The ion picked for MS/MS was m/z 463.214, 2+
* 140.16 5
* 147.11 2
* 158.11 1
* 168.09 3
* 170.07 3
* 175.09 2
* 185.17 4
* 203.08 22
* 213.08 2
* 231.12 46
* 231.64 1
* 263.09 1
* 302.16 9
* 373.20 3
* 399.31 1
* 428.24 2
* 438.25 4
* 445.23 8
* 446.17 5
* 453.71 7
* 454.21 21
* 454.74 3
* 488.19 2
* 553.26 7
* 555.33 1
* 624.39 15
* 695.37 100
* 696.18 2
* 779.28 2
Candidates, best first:
  TEAADYQK 0.99
Modifications: none
Formula: C39H60N10O16
Calculated monoisotopic mass: 924.4189 Da
Share of listed intensity explained: 83%
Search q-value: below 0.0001
Protein match: 40S ribosomal protein S6 (AB1Y20_010605, A0AB34IP16)
Organism: Prymnesium parvum
Residues whose order the peaks leave open: T1-E2, Y6-Q7
Fragment annotation: y6 at 695.37; b2 at 231.12; a2 at 203.08; precursor-H2O^2+ at 454.21; y5 at 624.39; b3 at 302.16; y4 at 553.26; y3 at 438.25; b4 at 373.20; b7 at 779.28; y6 isotope at 696.18; y1 at 147.11; b5 at 488.19; b2-H2O at 213.08

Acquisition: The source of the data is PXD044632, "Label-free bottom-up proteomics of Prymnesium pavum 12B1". The sample was prepared from Prymnesium parvum. Conditions of this sample: strain: 12B1; material: lyophilized cell pellet; extract: tryptic peptides (urea/SDS lysate). Protease: trypsin. Spectra from Orbitrap Fusion, fragmentation method CID. Low-resolution MS/MS; allow 0.5 m/z on fragment masses.